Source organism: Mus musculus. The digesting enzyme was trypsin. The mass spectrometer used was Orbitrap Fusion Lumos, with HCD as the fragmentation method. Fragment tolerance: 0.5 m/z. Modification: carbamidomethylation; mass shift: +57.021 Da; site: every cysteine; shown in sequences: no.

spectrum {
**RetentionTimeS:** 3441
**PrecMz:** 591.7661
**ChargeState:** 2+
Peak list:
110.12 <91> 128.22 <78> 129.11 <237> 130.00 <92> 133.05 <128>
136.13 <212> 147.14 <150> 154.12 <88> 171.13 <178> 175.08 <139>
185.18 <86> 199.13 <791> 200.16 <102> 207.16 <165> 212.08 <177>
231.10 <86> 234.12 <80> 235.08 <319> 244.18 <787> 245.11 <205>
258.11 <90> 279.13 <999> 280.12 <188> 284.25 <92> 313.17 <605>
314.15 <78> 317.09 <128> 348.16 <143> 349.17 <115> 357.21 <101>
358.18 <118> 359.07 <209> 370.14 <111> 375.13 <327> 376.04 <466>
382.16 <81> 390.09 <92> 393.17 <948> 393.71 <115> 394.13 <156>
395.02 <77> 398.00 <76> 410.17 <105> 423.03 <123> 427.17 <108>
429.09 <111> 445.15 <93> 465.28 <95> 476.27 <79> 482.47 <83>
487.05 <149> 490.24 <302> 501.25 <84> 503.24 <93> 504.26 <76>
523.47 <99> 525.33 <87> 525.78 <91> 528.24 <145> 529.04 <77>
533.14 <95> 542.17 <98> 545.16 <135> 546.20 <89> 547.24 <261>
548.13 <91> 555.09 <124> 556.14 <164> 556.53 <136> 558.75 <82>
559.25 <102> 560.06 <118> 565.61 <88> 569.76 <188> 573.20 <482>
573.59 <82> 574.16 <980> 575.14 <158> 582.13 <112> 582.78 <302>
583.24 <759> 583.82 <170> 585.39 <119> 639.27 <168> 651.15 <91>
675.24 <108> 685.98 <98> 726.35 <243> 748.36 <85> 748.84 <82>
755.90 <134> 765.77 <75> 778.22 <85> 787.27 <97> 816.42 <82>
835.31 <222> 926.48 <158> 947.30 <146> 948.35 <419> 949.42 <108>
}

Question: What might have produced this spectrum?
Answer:
* SM(ox)ICQGDISR | 0.99

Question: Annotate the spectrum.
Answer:
y1	175.08
b2	235.08
b3	348.16
y3-H2O	357.21
y3-NH3	358.18
y3	375.13
y4	490.24
y5	547.24
y5 iso1	548.13
parent-H2O^2	582.78
y6 or b6-H2O	675.24
y7	835.31
y8	948.35
y8 iso1	949.42

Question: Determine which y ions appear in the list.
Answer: y1, y3, y4, y5, y7 and y8.

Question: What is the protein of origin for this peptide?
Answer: Telomerase-binding protein EST1A (Smg6, P61406), residues 727 to 736.